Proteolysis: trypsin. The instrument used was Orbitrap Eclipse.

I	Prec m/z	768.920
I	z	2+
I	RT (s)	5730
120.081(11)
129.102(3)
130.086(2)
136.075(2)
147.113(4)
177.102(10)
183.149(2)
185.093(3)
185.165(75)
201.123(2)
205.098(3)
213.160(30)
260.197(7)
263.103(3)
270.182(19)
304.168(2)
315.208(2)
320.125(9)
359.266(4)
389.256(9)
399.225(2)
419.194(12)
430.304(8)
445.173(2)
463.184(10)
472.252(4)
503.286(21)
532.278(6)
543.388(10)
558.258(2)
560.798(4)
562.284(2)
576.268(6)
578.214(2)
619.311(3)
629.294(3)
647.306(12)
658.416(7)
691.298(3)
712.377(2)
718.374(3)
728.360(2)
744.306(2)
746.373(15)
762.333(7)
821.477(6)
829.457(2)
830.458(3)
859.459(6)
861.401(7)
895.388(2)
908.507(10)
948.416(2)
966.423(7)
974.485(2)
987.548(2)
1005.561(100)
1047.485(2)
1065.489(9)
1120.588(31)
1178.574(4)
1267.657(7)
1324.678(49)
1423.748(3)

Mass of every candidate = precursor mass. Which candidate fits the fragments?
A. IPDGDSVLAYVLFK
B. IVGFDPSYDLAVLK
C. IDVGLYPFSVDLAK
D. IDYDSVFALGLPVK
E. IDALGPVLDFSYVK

Answer: B
Matching b and y ions: 3 for A, 20 for B, 3 for C, 3 for D and 3 for E.

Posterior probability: 99%
Labelled peaks:
| m/z | ion |
|---|---|
| 120.08 | imm F |
| 129.10 | y1-H2O+ |
| 130.09 | y1-NH3+ |
| 136.08 | imm Y |
| 147.11 | y1+ |
| 177.10 | internal GF-CO |
| 185.09 | internal PS |
| 185.17 | a2+ |
| 205.10 | internal GF |
| 213.16 | b2+ |
| 260.20 | y2+ |
| 263.10 | internal FD |
| 270.18 | b3+ |
| 304.17 | internal VGF |
| 320.13 | internal GFD |
| 359.27 | y3+ |
| 399.23 | internal DLAV |
| 419.19 | internal VGFD |
| 430.30 | y4+ |
| 463.18 | internal DPSY |
| 503.29 | y9++ |
| 532.28 | b5+ |
| 543.39 | y5+ |
| 560.80 | y10++ |
| 576.27 | internal PSYDL |
| 647.31 | internal PSYDLA |
| 658.42 | y6+ |
| 712.38 | y13++ |
| 821.48 | y7+ |
| 908.51 | y8+ |
| 987.55 | y9-H2O+ |
| 1005.56 | y9+ |
| 1120.59 | y10+ |
| 1178.57 | b11+ |
| 1267.66 | y11+ |
| 1324.68 | y12+ |
| 1423.75 | y13+ |